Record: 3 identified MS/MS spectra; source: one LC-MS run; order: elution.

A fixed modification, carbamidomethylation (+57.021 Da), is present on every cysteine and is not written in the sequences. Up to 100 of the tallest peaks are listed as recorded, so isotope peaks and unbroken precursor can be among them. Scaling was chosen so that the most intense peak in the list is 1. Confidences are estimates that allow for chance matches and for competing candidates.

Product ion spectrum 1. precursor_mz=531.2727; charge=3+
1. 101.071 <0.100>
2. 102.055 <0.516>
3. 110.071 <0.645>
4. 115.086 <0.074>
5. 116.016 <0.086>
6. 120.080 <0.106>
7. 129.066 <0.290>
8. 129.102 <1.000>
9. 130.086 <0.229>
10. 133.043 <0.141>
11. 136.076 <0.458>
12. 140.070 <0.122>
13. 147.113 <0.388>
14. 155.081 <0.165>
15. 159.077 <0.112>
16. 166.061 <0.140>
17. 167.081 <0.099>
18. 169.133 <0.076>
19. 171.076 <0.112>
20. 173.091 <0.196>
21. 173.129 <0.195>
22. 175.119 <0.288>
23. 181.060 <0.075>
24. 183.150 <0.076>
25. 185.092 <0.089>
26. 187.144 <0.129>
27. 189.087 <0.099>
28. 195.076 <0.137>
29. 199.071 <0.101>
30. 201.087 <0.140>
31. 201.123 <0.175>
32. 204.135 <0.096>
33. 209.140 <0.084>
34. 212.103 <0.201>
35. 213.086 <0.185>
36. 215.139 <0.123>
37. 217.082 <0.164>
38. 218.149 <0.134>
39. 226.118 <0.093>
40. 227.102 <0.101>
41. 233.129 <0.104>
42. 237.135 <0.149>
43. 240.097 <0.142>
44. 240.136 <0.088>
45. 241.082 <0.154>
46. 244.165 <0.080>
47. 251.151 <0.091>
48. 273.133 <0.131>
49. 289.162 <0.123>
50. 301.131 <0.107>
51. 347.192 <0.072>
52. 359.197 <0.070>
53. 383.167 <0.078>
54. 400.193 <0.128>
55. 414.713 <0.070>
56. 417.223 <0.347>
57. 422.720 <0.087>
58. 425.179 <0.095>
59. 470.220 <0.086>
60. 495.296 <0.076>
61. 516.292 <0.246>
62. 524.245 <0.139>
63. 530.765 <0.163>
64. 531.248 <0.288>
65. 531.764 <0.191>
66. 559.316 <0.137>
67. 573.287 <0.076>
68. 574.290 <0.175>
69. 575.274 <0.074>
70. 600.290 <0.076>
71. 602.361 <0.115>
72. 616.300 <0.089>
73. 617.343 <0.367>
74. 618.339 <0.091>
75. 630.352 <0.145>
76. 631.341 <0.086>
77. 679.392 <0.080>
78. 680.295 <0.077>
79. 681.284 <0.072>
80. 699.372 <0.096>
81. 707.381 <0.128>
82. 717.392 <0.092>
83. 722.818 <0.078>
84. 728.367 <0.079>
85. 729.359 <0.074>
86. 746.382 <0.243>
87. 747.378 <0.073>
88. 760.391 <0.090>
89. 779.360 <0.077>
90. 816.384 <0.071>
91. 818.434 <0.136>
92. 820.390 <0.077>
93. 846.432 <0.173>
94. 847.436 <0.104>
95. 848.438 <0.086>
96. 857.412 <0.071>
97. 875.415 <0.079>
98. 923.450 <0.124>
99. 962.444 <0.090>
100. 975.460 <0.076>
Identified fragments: 175.119 -> y1, 289.162 -> y2, 417.223 -> y3, 516.292 -> y4, 617.343 -> y5, 746.382 -> y6, 875.415 -> y7, 962.444 -> y8, 559.316 -> b5, 630.352 -> b6, 717.392 -> b7, 359.197 -> b7++, 846.432 -> b8, 975.460 -> b9, 400.193 -> y3-NH3, 728.367 -> y6-H2O, 729.359 -> y6-NH3, 857.412 -> y7-H2O, 699.372 -> b7-H2O, 414.713 -> b8-H2O++, 602.361 -> a6, 818.434 -> a8, 101.071 -> immonium Q, 102.055 -> immonium E, 847.436 -> b8 isotope, 848.438 -> b8 2nd isotope
Best candidate: TRLSTASEETVQNR, very strong
Formula: C63H110N22O26
Precursor neutral mass: 1590.796 Da

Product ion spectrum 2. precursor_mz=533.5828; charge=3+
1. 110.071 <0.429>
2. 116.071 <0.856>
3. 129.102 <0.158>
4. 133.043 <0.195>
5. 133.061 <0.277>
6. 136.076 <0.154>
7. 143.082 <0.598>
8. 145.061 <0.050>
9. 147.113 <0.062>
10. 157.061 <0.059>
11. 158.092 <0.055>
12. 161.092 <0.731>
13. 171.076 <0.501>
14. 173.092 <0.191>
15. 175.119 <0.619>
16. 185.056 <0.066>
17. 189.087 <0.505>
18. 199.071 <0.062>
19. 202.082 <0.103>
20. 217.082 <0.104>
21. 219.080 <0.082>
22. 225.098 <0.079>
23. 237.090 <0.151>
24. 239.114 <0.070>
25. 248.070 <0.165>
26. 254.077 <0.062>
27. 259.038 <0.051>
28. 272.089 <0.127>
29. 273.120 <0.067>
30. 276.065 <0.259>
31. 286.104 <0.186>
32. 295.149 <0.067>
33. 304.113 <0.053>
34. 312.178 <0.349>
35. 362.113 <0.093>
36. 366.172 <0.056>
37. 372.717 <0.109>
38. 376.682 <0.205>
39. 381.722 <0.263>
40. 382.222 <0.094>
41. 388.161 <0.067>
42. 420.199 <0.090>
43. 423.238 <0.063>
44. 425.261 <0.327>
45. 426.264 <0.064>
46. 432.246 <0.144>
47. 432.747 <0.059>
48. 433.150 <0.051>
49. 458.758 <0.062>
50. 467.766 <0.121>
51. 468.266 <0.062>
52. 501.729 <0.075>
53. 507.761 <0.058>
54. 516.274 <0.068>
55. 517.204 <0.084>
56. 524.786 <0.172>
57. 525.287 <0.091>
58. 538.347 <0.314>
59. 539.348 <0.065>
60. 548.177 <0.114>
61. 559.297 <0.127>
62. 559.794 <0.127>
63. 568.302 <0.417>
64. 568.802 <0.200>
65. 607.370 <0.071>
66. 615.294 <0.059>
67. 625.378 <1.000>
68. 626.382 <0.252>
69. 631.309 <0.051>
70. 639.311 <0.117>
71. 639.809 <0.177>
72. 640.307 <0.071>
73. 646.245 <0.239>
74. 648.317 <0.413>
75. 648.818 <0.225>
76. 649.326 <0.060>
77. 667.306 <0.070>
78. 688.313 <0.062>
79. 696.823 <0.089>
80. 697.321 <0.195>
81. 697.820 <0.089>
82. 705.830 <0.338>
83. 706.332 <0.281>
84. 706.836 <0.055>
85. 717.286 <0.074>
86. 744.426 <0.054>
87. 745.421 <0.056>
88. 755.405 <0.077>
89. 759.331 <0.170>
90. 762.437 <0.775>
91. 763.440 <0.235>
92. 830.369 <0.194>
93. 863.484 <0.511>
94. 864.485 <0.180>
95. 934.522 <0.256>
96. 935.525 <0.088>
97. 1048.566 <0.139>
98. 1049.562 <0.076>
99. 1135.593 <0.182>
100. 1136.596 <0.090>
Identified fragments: 175.119 -> y1, 312.178 -> y2, 425.261 -> y3, 538.347 -> y4, 625.378 -> y5, 762.437 -> y6, 381.722 -> y6++, 863.484 -> y7, 432.246 -> y7++, 934.522 -> y8, 467.766 -> y8++, 1048.566 -> y9, 524.786 -> y9++, 1135.593 -> y10, 568.302 -> y10++, 648.317 -> y11++, 705.830 -> y12++, 189.087 -> b2, 304.113 -> b3, 158.092 -> y1-NH3, 295.149 -> y2-NH3, 607.370 -> y5-H2O, 744.426 -> y6-H2O, 372.717 -> y6-H2O++, 423.238 -> y7-H2O++, 458.758 -> y8-H2O++, 516.274 -> y9-NH3++, 559.297 -> y10-H2O++, 639.311 -> y11-H2O++, 639.809 -> y11-NH3++, 696.823 -> y12-H2O++, 697.321 -> y12-NH3++, 171.076 -> b2-H2O, 286.104 -> b3-H2O, 161.092 -> a2, 173.092 -> internal AT, 199.071 -> internal TD-H2O, 202.082 -> internal SN, 217.082 -> internal TD, 225.098 -> internal HS, 239.114 -> internal TH, 248.070 -> internal CS, 273.120 -> internal SNA, 276.065 -> internal DC, 362.113 -> internal CSN, 433.150 -> internal CSNA, 110.071 -> immonium H, 133.043 -> immonium C(cam), 382.222 -> y6++ isotope, 426.264 -> y3 isotope, 432.747 -> y7++ isotope, 468.266 -> y8++ isotope, 525.287 -> y9++ isotope, 539.348 -> y4 isotope, 559.794 -> y10-H2O++ isotope, 568.802 -> y10++ isotope, 626.382 -> y5 isotope, 640.307 -> y11-NH3++ isotope, 648.818 -> y11++ isotope, 697.820 -> y12-NH3++ isotope, 706.332 -> y12++ isotope, 706.836 -> y12++ 2nd isotope, 763.440 -> y6 isotope, 864.485 -> y7 isotope, 935.525 -> y8 isotope, 1049.562 -> y9 isotope, 1136.596 -> y10 isotope
Best candidate: STDCSNATHSLLHR, very strong
Formula: C63H103N23O24S
Precursor neutral mass: 1597.727 Da

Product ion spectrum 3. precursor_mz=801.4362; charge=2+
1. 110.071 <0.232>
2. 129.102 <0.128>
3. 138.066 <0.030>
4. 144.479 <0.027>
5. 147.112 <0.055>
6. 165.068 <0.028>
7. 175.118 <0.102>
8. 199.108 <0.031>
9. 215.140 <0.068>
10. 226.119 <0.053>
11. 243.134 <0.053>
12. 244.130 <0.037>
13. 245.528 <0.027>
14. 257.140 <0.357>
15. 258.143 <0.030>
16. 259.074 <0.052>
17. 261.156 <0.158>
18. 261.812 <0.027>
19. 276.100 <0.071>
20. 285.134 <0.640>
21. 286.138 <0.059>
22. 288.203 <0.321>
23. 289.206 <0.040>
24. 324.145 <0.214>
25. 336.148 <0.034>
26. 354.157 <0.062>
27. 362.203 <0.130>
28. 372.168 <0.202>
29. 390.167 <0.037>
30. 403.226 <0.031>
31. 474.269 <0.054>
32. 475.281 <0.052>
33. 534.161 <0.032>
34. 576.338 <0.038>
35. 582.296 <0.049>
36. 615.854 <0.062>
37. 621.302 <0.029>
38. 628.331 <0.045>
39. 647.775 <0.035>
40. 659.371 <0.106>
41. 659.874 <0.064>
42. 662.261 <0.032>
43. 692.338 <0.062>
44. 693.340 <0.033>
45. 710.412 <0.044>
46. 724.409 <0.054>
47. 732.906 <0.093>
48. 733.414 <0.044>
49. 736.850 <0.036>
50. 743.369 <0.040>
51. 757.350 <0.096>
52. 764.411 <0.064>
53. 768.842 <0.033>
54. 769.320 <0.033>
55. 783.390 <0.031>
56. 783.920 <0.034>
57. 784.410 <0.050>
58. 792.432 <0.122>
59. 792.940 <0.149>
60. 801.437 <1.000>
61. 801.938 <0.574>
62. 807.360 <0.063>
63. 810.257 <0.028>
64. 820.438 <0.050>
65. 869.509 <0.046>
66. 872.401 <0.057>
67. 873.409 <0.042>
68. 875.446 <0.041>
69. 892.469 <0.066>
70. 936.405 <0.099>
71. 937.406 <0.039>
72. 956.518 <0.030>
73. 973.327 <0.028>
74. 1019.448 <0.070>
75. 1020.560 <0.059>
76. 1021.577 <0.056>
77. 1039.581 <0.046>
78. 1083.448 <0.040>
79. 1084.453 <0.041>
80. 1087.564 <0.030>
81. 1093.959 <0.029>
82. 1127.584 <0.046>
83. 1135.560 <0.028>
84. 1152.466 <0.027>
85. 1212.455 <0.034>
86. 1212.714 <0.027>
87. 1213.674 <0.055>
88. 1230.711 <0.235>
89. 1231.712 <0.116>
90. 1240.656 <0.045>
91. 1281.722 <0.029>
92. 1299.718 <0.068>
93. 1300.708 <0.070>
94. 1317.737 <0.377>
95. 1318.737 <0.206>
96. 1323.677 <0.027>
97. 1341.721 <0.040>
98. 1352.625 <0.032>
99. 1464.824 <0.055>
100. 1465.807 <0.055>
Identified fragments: 147.112 -> y1, 261.156 -> y2, 362.203 -> y3, 475.281 -> y4, 576.338 -> y5, 764.411 -> y7, 892.469 -> y8, 1020.560 -> y9, 1230.711 -> y11, 615.854 -> y11++, 1317.737 -> y12, 659.371 -> y12++, 1464.824 -> y13, 732.906 -> y13++, 285.134 -> b2, 372.168 -> b3, 582.296 -> b5, 710.412 -> b6, 1127.584 -> b10, 1240.656 -> b11, 1341.721 -> b12, 129.102 -> y1-H2O, 244.130 -> y2-NH3, 875.446 -> y8-NH3, 1212.714 -> y11-H2O, 1213.674 -> y11-NH3, 1299.718 -> y12-H2O, 1300.708 -> y12-NH3, 354.157 -> b3-H2O, 820.438 -> b7-H2O, 257.140 -> a2, 792.432 -> precursor-H2O++, 801.437 -> precursor++, 215.140 -> internal TL, 110.071 -> immonium H, 258.143 -> a2 isotope, 286.138 -> b2 isotope, 659.874 -> y12++ isotope, 733.414 -> y13++ isotope, 792.940 -> precursor-H2O++ isotope, 801.938 -> precursor++ isotope, 1231.712 -> y11 isotope, 1318.737 -> y12 isotope
Best candidate: HFSPIKQSTTLTNK, very strong
Formula: C71H116N20O22
Precursor neutral mass: 1600.858 Da

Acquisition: Sample details: run type: standard. The spectra were recorded with HCD fragmentation. Source: synthetic peptides.